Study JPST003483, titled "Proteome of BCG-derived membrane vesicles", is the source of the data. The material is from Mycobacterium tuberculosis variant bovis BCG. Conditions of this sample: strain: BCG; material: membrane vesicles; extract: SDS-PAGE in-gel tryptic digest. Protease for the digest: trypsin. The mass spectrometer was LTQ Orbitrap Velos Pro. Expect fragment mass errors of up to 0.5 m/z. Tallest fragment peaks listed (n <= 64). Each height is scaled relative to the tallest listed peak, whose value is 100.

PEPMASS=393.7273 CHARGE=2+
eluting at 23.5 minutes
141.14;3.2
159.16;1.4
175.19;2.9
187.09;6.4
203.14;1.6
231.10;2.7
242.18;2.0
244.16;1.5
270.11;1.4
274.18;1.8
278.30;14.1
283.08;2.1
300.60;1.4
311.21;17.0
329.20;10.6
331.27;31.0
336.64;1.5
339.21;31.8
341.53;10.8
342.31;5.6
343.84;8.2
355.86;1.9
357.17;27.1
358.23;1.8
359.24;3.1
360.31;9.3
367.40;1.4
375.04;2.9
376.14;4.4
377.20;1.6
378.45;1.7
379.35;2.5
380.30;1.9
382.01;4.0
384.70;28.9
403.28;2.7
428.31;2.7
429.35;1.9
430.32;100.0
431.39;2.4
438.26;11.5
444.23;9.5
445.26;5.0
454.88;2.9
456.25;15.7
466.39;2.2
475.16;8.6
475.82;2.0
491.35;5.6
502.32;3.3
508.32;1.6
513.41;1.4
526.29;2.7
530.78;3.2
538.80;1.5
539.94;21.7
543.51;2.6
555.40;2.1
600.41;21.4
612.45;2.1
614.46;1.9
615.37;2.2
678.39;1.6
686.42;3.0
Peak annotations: y1 +R 175.19, y3 +GV 331.27, y4 +V 430.32, y5 +I 543.51, y6 +G 600.41, b2 +AD 187.09, b4 +GI 357.17, b5 +V 456.25, b7 +GV 612.45, y5-NH3 526.29, b4-H2O 339.21, b5-H2O 438.26, a4 329.20, a5 428.31, prec-H2O(2+) 384.70, b4 13C 358.23, y4 13C 431.39
Best hit: ADGIVGVR
Match confidence: 99%
Runners-up: nothing close
Elemental formula: C33H59N11O11 | Calculated monoisotopic mass: 785.4396 Da | Precursor mass error: +0.6 ppm | From protein: Encapsulin nanocompartment protein Rv1762c (Rv1762c, O06797) | Taxon: Mycobacterium tuberculosis | Measured neutral mass: 785.440 Da